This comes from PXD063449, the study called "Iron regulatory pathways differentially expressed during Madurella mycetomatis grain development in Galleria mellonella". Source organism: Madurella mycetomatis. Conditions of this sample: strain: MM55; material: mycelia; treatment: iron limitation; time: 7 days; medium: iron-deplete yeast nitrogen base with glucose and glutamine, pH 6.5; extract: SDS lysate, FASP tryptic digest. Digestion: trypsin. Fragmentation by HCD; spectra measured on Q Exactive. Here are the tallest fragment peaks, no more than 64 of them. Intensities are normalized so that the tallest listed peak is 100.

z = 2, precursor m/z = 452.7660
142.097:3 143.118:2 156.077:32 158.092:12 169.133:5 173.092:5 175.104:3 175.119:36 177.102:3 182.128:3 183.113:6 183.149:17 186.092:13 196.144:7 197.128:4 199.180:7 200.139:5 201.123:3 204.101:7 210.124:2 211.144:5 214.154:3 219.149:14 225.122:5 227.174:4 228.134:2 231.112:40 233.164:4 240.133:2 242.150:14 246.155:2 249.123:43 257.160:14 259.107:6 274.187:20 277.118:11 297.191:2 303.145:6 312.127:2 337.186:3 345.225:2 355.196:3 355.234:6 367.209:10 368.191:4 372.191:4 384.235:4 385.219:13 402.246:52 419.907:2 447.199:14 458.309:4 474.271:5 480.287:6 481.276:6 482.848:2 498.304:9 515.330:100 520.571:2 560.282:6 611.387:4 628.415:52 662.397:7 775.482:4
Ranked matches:
1. EFILQVR | 99%
Chemical formula: C42H69N11O11
Precursor error: -0.4 ppm
Explained intensity: 61%
Bond coverage: 6 of 6
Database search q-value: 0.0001
Organism: Madurella mycetomatis
Neutral mass: 903.517 Da
Peak assignments: 515.33 y4, 628.42 y5, 402.25 y3, 249.12 a2, 175.12 y1, 274.19 y2, 242.15 internal LQ, 257.16 y2-NH3, 385.22 y3-NH3, 158.09 y1-NH3, 277.12 b2, 498.30 y4-NH3, 199.18 internal IL-CO, 259.11 b2-H2O, 355.23 internal ILQ, 200.14 internal QV-CO, 775.48 y6, 611.39 y5-NH3, 384.24 y3-H2O, 372.19 b3-H2O, 227.17 internal IL, 214.15 internal LQ-CO, 228.13 internal QV